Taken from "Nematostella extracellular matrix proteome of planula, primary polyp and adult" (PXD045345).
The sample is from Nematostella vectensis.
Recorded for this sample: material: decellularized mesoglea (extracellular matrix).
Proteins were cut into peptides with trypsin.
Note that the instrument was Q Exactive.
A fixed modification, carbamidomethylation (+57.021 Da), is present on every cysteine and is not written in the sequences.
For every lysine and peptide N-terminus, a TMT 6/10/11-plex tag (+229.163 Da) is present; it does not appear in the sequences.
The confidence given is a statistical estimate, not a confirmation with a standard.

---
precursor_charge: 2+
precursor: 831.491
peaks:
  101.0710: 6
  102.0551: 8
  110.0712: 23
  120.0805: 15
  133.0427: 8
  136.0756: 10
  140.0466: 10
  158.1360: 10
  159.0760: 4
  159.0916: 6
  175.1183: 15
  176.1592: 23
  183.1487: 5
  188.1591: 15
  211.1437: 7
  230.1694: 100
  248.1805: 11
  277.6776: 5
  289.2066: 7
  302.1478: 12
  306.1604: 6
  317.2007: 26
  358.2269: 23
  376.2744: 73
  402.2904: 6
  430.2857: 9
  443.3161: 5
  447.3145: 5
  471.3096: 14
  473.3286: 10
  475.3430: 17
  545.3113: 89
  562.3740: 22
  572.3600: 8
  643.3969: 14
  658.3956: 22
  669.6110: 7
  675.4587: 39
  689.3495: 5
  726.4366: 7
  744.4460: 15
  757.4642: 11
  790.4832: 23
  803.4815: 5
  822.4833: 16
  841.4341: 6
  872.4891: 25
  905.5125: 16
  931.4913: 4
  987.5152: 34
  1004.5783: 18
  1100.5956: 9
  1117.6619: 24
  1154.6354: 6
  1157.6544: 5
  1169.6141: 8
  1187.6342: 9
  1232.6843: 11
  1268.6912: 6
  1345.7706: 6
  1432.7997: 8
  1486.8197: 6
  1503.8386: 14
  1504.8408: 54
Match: SLDIVDDLSVK
ID confidence: near certain
Modified residues: only the fixed ones
Elemental formula: C68[13C]8H130N14[15N]2O24
Theoretical neutral mass: 1660.9653 Da
Share of listed intensity explained: 60%
Bond coverage: 10 of 10
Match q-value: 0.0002
Taxon: Nematostella vectensis
Neutral mass: 1660.967 Da
Matched peaks: 230.1694 cleaved tag, 289.2066 a1, 317.2007 b1, 376.2744 y1, 402.2904 a2, 430.2857 b2, 475.3430 y2, 545.3113 b3, 562.3740 y3, 658.3956 b4, 675.4587 y4, 757.4642 b5, 790.4832 y5, 822.4833 precursor-H2O²⁺, 872.4891 b6, 905.5125 y6, 987.5152 b7, 1004.5783 y7, 1100.5956 b8, 1117.6619 y8, 1169.6141 b9-H2O, 1187.6342 b9, 1232.6843 y9, 1268.6912 b10-H2O, 1345.7706 y10